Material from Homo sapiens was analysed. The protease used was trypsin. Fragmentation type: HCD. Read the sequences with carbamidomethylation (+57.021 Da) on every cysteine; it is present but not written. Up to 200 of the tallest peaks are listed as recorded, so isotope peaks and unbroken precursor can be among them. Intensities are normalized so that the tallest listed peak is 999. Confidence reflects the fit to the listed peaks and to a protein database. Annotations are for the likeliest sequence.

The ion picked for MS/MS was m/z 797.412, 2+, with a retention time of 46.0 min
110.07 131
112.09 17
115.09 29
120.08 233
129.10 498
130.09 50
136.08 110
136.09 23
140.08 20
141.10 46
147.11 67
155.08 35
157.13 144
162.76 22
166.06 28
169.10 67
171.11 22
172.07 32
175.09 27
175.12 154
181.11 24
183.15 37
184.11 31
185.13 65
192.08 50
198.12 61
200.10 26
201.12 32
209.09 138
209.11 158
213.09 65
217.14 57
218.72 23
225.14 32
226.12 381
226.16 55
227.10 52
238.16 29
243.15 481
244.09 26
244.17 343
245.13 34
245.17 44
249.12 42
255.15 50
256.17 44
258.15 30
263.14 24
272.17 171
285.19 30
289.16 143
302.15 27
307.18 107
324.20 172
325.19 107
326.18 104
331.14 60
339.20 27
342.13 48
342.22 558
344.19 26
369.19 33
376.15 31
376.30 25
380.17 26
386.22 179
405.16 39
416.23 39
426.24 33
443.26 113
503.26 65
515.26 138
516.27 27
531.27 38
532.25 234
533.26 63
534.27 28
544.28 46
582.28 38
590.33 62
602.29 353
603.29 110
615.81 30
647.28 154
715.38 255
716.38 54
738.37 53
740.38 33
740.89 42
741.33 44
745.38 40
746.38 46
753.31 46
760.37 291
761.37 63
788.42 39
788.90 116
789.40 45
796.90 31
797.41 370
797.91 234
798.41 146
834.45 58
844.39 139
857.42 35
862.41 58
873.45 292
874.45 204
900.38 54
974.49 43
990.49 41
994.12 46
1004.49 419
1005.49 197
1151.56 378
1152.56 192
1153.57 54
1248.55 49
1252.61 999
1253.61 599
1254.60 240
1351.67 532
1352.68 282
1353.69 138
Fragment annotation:
175.12  y(1) +R
289.16  y(2) +N
532.25  y(4) +Q[Deamidated]N
647.28  y(5) +D
873.45  y(7) +LL
1004.49  y(8) +M
1151.56  y(9) +F
1252.61  y(10) +T
1351.67  y(11) +V
243.15  b(2) +NK
342.22  b(3) +V
443.26  b(4) +T
590.33  b(5) +F
834.45  b(7) +ML
225.14  b(2)-18
226.12  b(2)-17
324.20  b(3)-18
325.19  b(3)-17
426.24  b(4)-17
788.90  precursor-17^2
797.41  precursor^2
201.12  internal VT
244.09  internal Q[Deamidated]N
249.12  internal TF
112.09  imm(R-17)
120.08  imm(F)
533.26  y(4) 13C
789.40  precursor-17^2 13C
797.91  precursor^2 13C
798.41  precursor^2 13C2
874.45  y(7) 13C
1005.49  y(8) 13C
1152.56  y(9) 13C
1153.57  y(9) 13C2
1253.61  y(10) 13C
1254.60  y(10) 13C2
1352.68  y(11) 13C
1353.69  y(11) 13C2
Candidate peptides: {"NKVTFMLLDQ[Deamidated]NNR": "65%", "NKVTFMLLDQN[Deamidated]NR": "30%"}
Localization is not certain.
Source protein: TNF receptor-associated factor 1 (TRAF1, Q13077); Protein positions: 343-355; Species: Homo sapiens; Measured neutral mass: 1592.809 Da